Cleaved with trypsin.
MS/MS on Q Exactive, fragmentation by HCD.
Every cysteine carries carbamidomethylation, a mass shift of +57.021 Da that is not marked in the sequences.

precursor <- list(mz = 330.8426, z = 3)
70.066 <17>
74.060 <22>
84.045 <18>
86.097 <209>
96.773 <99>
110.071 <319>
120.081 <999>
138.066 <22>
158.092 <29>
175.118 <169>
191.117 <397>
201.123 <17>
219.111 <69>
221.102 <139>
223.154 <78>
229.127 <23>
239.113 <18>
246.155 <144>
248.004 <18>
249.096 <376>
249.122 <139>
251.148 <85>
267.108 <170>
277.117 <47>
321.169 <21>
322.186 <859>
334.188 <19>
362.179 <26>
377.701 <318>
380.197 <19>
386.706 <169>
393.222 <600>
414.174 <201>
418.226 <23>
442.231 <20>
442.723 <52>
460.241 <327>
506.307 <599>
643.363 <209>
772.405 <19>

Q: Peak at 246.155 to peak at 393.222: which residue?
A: The residue matching the gap of 147.067 is phenylalanine (F), residue mass 147.068.

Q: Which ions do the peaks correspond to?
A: y1 +R at 175.118; y2 +A at 246.155; y3 +F at 393.222; y4 +I at 506.307; y5 +H at 643.363; y5++ at 322.186; y6 +E at 772.405; y6++ at 386.706; y7++ +F at 460.241; b2 +AF at 219.111; y1-NH3 at 158.092; y2-NH3 at 229.127; y6-H2O++ at 377.701; a2 at 191.117; internal HI-CO at 223.154; internal EH-CO at 239.113; internal EH-H2O at 249.096; internal FE-CO at 249.122; internal HI at 251.148; internal EH at 267.108; internal FE at 277.117; internal FEH at 414.174; immonium E-H2O at 84.045; immonium L/I at 86.097; immonium H at 110.071; immonium F at 120.081

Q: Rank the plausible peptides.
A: AFEHIFAR
Est. probability: 99%
Not ruled out: none in contention